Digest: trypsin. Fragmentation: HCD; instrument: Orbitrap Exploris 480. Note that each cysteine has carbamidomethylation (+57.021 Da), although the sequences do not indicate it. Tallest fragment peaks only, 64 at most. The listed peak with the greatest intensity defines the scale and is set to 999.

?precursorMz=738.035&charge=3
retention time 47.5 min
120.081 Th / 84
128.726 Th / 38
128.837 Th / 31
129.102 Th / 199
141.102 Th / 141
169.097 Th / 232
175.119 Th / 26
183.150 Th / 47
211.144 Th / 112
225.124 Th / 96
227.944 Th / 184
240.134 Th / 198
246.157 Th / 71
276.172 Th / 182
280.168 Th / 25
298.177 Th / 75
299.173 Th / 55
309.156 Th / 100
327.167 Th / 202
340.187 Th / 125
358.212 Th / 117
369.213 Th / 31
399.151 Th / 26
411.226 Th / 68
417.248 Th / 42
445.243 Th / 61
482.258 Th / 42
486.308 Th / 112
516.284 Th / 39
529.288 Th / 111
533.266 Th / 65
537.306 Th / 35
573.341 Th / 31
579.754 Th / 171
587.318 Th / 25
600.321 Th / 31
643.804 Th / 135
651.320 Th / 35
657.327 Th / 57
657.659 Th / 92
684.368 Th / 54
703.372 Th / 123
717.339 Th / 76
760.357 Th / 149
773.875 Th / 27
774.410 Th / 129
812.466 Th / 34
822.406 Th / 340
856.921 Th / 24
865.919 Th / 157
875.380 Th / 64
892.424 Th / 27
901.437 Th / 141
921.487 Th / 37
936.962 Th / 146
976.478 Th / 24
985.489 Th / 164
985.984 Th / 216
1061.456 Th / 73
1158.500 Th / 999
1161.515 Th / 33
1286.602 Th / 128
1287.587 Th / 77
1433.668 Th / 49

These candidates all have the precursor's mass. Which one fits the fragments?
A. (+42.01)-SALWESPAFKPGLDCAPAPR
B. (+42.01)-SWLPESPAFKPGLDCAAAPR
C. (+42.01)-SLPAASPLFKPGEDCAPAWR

C
Tally of matched b and y ions: 3 for A, 1 for B and 21 for C.

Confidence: 99%
What each peak is:
- immonium F, 120.081
- int PA-28, 141.102
- int PA, 169.097
- y1, 175.119
- int LP-28, 183.150
- int LP, 211.144
- b2-18, 225.124
- int PAA, 240.134
- int FK, 276.172
- int SPL-18, 280.168
- int SPL, 298.177
- int PAAS, 327.167
- b3, 340.187
- int PLF, 358.212
- int ASPL, 369.213
- int PGED, 399.151
- b4, 411.226
- int SPLF, 445.243
- b5, 482.258
- int PLFK, 486.308
- y4, 529.288
- int PAASPL, 537.306
- y10^2+, 579.754
- y5, 600.321
- y11^2+, 643.804
- y18^3+, 657.327
- y18^3+ M+1, 657.659
- y12^2+, 717.339
- y6, 760.357
- y13^2+, 773.875
- y14^2+, 822.406
- y15-18^2+, 856.921
- y15^2+, 865.919
- y7, 875.380
- y16-18^2+, 892.424
- y16^2+, 901.437
- y17^2+, 936.962
- y18-18^2+, 976.478
- y18^2+, 985.489
- y18^2+ M+1, 985.984
- y9, 1061.456
- y10, 1158.500
- y11, 1286.602
- y12, 1433.668